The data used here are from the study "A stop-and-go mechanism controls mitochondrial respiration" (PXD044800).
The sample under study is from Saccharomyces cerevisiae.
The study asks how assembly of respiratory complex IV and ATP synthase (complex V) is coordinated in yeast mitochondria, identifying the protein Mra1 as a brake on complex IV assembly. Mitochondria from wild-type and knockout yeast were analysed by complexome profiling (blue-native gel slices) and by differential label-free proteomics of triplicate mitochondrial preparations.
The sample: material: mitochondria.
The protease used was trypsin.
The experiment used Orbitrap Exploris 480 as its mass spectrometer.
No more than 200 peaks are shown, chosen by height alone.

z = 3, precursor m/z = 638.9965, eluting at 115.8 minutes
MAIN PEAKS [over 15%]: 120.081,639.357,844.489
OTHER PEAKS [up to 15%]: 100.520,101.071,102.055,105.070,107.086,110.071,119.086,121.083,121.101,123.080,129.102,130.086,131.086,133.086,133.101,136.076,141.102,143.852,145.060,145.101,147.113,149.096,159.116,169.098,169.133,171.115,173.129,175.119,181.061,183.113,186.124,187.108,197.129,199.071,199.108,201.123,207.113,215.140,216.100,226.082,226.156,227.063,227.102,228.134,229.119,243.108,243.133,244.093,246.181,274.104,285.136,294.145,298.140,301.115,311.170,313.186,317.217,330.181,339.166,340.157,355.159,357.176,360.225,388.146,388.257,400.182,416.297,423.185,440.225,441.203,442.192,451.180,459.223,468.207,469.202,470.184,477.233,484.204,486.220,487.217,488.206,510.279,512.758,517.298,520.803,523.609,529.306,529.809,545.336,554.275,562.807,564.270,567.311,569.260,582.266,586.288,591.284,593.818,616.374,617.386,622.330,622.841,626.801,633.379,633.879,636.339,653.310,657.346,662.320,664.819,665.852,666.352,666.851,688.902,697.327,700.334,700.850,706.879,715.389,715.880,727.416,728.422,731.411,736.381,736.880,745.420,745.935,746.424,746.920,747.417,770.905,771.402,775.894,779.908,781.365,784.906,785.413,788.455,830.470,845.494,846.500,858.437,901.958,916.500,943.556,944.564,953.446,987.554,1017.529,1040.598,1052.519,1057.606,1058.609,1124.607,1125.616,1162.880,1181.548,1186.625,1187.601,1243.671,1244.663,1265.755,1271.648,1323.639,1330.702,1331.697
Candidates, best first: no reliable match
Measured neutral mass: 1913.968 Da